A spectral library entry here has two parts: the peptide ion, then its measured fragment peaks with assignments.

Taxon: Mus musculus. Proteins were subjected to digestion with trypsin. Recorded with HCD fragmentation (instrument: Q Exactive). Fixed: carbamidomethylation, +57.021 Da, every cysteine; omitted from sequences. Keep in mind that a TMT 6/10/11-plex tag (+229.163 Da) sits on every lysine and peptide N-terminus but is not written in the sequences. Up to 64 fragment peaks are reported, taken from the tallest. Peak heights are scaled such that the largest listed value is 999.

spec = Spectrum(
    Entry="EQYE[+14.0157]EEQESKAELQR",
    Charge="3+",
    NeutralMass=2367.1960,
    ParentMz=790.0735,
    mz_array=np.array([101.071, 102.055, 112.087, 116.071, 136.076, 156.123, 157.108, 158.093, 173.150, 175.119, 186.153, 188.160, 230.171, 240.098, 241.082, 258.109, 268.141, 286.151, 303.178, 331.218, 359.213, 376.276, 416.262, 459.279, 487.272, 530.820, 545.303, 597.793, 616.342, 622.341, 645.377, 650.334, 650.855, 659.370, 715.383, 723.888, 732.879, 733.382, 741.386, 741.891, 765.401, 784.401, 793.394, 860.444, 862.939, 876.938, 894.439, 912.455, 912.964, 922.438, 941.472, 962.977, 976.979, 996.992, 997.491, 1005.501, 1051.477, 1060.630, 1070.524, 1098.041, 1106.045, 1107.047, 1179.536, 1308.579]),
    intensity_array=np.array([62, 100, 81, 209, 118, 55, 55, 100, 107, 745, 112, 59, 999, 75, 142, 56, 56, 89, 83, 250, 405, 61, 329, 86, 445, 218, 76, 68, 143, 175, 51, 430, 68, 130, 59, 99, 49, 53, 57, 99, 59, 123, 295, 61, 61, 114, 73, 69, 84, 290, 81, 54, 240, 50, 90, 53, 168, 74, 82, 120, 149, 350, 53, 80]),
    assignment=["immonium Q", "immonium E", "immonium R-NH3", "", "immonium Y", "", "y1-H2O", "y1-NH3", "", "y1", "", "", "cleaved tag", "int(EQ-H2O)", "", "int(EQ)", "", "y2-NH3", "y2", "a1", "b1", "", "y3", "a2", "b2", "y7++", "y4", "", "y5", "a3", "int(ESKA)", "b3", "y9-NH3++", "y9++", "y10-NH3++", "y10++", "", "", "", "", "a4", "precursor-NH3+++", "b4", "", "", "b10++", "a5", "b11++", "b11++ isotope", "b5", "y13++", "", "b12++", "y14-NH3++", "y14-NH3++ isotope", "y14++", "b6", "y7", "", "", "", "", "b7", "b8"]
)
Conf.: 90%